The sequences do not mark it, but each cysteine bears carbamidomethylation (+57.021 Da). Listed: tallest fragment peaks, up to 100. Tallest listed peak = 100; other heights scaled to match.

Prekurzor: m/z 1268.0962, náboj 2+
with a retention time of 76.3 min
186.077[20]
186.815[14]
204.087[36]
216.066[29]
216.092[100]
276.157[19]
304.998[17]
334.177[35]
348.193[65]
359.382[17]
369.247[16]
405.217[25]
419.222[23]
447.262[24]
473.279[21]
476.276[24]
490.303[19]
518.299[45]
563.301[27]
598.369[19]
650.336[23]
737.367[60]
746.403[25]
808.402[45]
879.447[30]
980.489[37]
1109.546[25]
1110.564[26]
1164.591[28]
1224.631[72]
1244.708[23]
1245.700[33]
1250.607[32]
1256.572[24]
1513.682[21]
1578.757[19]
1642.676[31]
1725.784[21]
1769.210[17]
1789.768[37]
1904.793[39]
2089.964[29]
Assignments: none made
Candidate: not identified
Precursor neutral mass: 2534.178 Da

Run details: Enzyme: trypsin. Mass spectrometer: Q Exactive HF-X. Fragmentation method: HCD.